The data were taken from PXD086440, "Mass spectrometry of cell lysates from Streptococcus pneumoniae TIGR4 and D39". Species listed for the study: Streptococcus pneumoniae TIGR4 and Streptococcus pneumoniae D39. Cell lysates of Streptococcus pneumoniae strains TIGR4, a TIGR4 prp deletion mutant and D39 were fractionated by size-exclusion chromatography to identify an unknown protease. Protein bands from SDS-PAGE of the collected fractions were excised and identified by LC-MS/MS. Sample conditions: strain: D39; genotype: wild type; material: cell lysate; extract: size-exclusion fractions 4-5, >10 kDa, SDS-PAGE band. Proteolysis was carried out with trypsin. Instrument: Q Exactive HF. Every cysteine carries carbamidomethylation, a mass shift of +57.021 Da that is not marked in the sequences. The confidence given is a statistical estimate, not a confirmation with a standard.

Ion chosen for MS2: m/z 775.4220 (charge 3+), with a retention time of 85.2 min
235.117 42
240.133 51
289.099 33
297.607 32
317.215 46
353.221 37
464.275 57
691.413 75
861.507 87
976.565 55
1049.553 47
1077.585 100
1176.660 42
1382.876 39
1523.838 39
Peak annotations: 317.215 (y3 +GIK), 691.413 (y7), 861.507 (y9 +GL), 976.565 (y10 +D), 1077.585 (y11 +T), 1176.660 (y12 +V), 240.133 (b2-18), 353.221 (b3-18), 235.117 (int. PH)
Top hit: EKLTPHVDEVVTDGLGGIFGIK
Conf.: 90%
Chemical formula: C105H170N26O33 | Calculated monoisotopic mass: 2323.2424 Da | Precursor error: +0.8 ppm | Backbone bonds with an ion: 6 of 21 | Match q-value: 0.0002 | Source protein: Glutamyl aminopeptidase PepA (pepA, A0A0H2ZP50) | Organism: Streptococcus pneumoniae | Measured neutral mass: 2323.244 Da | Order not fixed by the main ion series: E1-V10, G14-L15, G16-F19, G20-K22